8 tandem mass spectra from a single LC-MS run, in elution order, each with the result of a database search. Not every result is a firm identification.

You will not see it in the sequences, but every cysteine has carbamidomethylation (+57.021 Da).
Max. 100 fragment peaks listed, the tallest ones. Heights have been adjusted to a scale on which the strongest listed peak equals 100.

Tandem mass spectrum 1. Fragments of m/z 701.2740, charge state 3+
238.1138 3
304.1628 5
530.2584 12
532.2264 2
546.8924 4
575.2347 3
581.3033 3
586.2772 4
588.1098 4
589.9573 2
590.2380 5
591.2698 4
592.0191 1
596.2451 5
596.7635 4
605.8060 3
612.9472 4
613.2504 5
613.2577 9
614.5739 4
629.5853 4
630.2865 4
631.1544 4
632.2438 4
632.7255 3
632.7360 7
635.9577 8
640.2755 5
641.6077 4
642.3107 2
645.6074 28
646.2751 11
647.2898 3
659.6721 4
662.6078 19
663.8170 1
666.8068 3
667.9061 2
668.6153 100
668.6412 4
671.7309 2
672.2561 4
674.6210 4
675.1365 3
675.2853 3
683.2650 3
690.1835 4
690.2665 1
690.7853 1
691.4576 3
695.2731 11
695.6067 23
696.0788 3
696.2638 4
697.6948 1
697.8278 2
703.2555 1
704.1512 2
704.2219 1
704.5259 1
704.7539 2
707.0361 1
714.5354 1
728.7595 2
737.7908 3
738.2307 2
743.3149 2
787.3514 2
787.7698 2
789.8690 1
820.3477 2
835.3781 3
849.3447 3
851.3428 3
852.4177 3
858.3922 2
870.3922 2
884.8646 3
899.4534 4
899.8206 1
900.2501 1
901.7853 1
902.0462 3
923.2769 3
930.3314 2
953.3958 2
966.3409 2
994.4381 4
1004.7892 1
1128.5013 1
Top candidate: S[Phospho]PAECREEHSKT[Phospho]PEER (prob. 70%); S[Phospho]PAECREEHS[Phospho]KTPEER (prob. 20%)
These differ only in where the modification sits.
Assigned peaks, taking the likeliest candidate: 668.6153 parent-H3PO4^3; 645.6074 y15^3; 695.6067 parent-NH3^3; 530.2584 y4; 695.2731 parent-H2O^3; 613.2577 y14^3; 304.1628 y2; 696.2638 b11^2; 596.7635 y9^2; 737.7908 b12-H3PO4^2; 647.2898 b11-H3PO4^2; 743.3149 PAECRE internal; 532.2264 y8^2; 870.3922 y14-H3PO4^2; 899.8206 b14^2

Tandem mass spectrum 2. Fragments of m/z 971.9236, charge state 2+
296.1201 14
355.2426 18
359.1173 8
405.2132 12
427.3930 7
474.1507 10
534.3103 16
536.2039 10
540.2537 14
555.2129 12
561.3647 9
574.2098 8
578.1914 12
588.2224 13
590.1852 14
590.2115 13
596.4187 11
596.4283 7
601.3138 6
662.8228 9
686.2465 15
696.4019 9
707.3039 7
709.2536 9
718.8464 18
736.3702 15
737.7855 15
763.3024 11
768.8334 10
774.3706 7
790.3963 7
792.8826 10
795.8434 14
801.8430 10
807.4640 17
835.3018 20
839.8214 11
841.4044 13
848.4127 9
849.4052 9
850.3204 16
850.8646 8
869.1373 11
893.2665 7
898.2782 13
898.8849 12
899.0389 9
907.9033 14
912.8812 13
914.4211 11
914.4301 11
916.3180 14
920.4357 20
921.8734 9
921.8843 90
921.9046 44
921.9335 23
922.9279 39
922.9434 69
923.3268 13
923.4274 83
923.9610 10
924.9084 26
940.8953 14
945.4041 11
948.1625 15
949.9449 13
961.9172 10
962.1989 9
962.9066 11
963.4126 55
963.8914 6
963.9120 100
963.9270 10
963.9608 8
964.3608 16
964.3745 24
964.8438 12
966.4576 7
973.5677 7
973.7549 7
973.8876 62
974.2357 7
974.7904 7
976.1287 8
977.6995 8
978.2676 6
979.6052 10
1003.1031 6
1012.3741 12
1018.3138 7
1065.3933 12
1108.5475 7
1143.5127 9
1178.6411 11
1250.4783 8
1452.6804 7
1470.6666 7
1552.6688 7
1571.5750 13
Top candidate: RVVLKS[Phospho]DTEQSEDNNE (prob. 75%); RVVLKSDT[Phospho]EQSEDNNE (prob. 15%)
These differ only in where the modification sits.
Assigned peaks, taking the likeliest candidate: 963.9120 parent-NH3^2 13C; 923.4274 parent-H3PO4^2 13C; 963.4126 parent-NH3^2; 922.9279 parent-H3PO4^2; 835.3018 y7; 355.2426 b3; 964.3608 y8; 1571.5750 y13-NH3; 1065.3933 y9; 962.9066 parent-H2O^2; 474.1507 y4-NH3; 849.4052 b15-H3PO4^2; 359.1173 y3-NH3; 1108.5475 b9; 1452.6804 b12; 596.4283 b5

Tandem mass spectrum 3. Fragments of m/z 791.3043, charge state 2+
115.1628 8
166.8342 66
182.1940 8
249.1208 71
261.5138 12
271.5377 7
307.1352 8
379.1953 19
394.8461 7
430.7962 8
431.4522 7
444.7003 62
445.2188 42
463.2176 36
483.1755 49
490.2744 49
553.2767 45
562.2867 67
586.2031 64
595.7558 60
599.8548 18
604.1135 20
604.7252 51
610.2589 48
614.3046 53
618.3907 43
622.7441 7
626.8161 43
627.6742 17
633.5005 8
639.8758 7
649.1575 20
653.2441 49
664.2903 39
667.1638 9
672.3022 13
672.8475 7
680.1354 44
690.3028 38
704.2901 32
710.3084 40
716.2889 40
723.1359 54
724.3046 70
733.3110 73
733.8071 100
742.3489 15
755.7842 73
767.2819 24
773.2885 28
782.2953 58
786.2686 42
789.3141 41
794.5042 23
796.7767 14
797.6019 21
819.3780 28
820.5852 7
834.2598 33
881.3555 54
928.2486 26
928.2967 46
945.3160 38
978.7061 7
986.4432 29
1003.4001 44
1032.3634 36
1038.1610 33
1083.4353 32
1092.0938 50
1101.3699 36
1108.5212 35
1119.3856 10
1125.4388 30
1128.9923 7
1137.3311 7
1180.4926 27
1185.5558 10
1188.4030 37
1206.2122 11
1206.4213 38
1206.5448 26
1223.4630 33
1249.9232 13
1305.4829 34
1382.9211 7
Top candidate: EFVSSDESS[Phospho]SGENK (prob. 40%); EFVSSDESSS[Phospho]GENK (prob. 35%); EFVSSDES[Phospho]SSGENK (prob. 25%)
These differ only in where the modification sits.
Assigned peaks, taking the likeliest candidate: 249.1208 a2; 782.2953 parent-H2O^2; 881.3555 b8; 653.2441 y12^2; 690.3028 y7-H3PO4; 1206.4213 y11; 1188.4030 y11-H2O; 1101.3699 y10-H2O; 1032.3634 y9; 463.2176 b4; 1305.4829 y12; 1223.4630 b12-H3PO4; 1119.3856 y10

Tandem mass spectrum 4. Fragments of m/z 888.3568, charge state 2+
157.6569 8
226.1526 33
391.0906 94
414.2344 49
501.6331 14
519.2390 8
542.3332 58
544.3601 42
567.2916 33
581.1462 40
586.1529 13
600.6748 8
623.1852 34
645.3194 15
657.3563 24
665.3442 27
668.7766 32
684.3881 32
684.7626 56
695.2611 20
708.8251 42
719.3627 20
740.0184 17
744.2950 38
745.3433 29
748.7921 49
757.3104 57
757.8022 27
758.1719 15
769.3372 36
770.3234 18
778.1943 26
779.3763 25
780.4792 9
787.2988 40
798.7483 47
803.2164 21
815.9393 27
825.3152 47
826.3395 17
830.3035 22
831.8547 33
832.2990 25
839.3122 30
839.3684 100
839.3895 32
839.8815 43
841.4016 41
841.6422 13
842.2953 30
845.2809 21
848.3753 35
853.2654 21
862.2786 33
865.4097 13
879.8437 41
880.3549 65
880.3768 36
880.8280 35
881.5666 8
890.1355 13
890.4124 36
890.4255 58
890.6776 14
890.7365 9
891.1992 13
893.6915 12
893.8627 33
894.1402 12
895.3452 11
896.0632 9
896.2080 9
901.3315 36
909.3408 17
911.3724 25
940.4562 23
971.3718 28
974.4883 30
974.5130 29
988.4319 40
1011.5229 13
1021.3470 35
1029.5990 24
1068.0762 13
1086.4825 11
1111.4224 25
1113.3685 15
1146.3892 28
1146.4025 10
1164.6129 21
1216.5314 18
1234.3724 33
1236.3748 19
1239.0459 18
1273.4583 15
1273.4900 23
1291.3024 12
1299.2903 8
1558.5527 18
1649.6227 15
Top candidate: FDCHY[Phospho]CRDPLQGK (prob. 90%)
Formula: C72H107N22O25PS2; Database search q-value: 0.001; Stretches of unproven order: F1-D2, C3-H4, C6-R7, P9-K13
Assigned peaks: 839.3684 parent-H3PO4^2; 542.3332 y5; 757.3104 y11^2; 748.7921 y11-NH3^2; 879.8437 parent-NH3^2; 1234.3724 b8; 668.7766 y10-NH3^2; 657.3563 y6; 803.2164 b5; 1216.5314 y9

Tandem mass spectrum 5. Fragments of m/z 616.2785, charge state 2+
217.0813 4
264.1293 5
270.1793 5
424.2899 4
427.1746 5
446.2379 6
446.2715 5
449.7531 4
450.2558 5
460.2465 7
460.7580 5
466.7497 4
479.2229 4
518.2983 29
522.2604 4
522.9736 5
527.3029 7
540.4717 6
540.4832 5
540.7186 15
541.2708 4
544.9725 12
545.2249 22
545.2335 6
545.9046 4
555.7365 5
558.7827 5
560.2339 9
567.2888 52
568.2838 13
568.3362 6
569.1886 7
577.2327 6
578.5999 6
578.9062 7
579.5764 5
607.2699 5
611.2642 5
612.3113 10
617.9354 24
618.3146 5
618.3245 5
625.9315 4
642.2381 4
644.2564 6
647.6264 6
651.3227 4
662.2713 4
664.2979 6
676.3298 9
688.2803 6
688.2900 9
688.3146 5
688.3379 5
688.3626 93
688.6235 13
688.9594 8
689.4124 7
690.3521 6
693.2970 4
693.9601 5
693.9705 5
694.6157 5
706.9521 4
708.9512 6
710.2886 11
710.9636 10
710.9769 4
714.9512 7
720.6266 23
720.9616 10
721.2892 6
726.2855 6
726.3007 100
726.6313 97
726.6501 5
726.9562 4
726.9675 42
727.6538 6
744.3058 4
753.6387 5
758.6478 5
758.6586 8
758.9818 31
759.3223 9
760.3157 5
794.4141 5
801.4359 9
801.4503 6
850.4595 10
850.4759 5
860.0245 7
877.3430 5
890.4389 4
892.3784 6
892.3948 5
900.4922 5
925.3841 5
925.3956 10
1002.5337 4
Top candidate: LKLS[Phospho]PS[Phospho]PSSR (prob. 85%)
Formula: C46H84N14O21P2; Stretches of unproven order: L1-S4, P5-S6, P7-R10
Assigned peaks: 567.2888 parent-H3PO4^2; 710.2886 y6; 612.3113 y6-H3PO4; 446.2379 y4; 607.2699 parent-H2O^2; 892.3948 y8-H3PO4; 688.3379 b6-H3PO4; 522.2604 b4; 424.2899 b4-H3PO4

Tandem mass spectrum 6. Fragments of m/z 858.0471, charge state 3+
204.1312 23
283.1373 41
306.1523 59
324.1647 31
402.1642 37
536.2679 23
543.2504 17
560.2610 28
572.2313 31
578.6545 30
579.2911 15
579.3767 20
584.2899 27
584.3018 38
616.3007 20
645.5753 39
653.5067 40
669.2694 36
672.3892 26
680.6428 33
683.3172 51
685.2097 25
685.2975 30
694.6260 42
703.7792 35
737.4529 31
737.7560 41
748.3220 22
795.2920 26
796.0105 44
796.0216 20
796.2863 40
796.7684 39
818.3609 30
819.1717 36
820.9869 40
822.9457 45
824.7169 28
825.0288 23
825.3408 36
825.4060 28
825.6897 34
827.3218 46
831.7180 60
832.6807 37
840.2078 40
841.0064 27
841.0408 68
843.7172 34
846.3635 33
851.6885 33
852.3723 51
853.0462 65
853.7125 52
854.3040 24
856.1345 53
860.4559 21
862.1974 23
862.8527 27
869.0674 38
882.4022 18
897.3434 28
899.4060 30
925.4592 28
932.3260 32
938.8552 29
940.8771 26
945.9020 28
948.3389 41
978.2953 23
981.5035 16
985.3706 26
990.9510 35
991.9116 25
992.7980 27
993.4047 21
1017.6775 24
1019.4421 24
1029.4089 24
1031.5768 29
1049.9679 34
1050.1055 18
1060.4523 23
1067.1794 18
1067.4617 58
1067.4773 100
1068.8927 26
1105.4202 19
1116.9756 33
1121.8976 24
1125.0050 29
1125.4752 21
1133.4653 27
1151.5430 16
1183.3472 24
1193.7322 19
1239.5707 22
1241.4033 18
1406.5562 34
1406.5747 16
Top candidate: VSHDPFAQQRPY[Phospho]ENFQNTEGK (prob. 90%)
Formula: C109H159N32O39P; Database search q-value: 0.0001; Stretches of unproven order: V1-S2, P5-F6, A7-Q8, Q9-R10, P11-E13, N14-E19, G20-K21
Assigned peaks: 1067.4773 y17^2; 306.1523 b3-H2O; 852.3723 parent-NH3^3; 683.3172 b6; 796.0105 y19^3; 703.7792 y11^2; 1406.5562 y11; 324.1647 b3; 818.3609 b13^2; 1125.0050 y18^2; 204.1312 y2; 882.4022 b8

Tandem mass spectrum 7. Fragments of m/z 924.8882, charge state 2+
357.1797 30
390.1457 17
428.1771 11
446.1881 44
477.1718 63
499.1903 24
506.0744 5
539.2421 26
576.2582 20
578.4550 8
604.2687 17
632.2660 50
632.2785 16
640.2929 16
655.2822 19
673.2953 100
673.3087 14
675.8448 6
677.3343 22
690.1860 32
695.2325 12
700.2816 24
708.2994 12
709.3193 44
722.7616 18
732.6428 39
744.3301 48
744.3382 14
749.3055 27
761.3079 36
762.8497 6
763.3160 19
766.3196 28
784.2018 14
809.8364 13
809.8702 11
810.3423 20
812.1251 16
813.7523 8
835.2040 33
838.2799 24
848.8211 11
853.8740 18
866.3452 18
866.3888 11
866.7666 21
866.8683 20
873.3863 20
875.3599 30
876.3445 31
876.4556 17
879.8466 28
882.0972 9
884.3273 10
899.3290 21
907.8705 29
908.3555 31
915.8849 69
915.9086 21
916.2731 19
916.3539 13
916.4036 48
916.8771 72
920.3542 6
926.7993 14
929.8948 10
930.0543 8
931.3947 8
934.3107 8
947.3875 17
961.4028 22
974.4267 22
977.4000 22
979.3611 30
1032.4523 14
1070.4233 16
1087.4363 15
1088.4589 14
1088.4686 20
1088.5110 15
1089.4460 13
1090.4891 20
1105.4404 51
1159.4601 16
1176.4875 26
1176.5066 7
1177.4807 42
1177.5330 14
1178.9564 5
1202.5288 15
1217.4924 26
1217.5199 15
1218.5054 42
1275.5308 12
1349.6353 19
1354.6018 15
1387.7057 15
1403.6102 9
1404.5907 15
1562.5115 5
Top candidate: TESQWENTEAPVSY[Phospho]K (prob. 99%)
Formula: C77H114N19O32P; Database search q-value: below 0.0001; Stretches of unproven order: T1-E2, P11-V12, Y14-K15
Assigned peaks: 673.2953 y5; 915.8849 parent-H2O^2; 477.1718 y3; 1105.4404 b9; 632.2660 b5; 744.3301 y6; 446.1881 b4; 761.3079 b6; 875.3599 b7; 766.3196 y12^2; 1176.4875 b10; 974.4267 y8; 810.3423 y13^2 13C; 873.3863 y7; 1088.4686 y9; 655.2822 y5-H2O; 390.1457 y2; 604.2687 a5; 1159.4601 b10-NH3; 1217.5199 y10; 1354.6018 b12-H2O; 1087.4363 b9-H2O; 809.8364 y13^2; 428.1771 b4-H2O; 1403.6102 y11

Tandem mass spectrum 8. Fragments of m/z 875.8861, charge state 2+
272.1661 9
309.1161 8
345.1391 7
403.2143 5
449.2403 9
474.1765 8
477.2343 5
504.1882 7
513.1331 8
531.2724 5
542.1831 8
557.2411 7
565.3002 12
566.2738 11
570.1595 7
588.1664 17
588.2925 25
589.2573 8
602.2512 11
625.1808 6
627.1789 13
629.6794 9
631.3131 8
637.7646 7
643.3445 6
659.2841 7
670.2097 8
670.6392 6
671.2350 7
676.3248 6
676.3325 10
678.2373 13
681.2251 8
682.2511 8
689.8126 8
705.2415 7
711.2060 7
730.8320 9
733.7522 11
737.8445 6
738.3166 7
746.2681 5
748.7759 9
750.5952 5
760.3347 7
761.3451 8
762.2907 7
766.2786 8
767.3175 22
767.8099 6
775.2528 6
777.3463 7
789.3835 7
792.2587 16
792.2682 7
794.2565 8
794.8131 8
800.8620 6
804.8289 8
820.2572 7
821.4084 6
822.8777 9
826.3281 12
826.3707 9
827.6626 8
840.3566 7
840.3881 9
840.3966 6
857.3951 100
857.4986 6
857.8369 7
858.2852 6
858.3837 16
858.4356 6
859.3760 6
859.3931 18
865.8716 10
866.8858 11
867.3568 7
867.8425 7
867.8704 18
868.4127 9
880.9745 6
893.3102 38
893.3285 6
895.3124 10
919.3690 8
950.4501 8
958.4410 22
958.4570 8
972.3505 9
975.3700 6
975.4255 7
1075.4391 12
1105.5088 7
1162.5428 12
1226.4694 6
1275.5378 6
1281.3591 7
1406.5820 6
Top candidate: YLAEAQGT[Phospho]YEELQR (prob. 30%); YLAEAQGTY[Phospho]EELQR (prob. 25%)
These differ only in where the modification sits.
Assigned peaks, taking the likeliest candidate: 1075.4391 y8; 602.2512 y9^2; 866.8858 parent-H2O^2; 676.3325 b6; 449.2403 a4; 637.7646 y10^2; 867.3568 parent-NH3^2; 1105.5088 y9-H3PO4; 477.2343 b4

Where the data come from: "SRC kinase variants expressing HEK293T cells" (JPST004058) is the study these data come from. Species: Homo sapiens. Sample conditions: strain: HEK293T; material: cell lysate; extract: TiO2 phosphopeptide enrichment. The protein sample was treated with trypsin for digestion.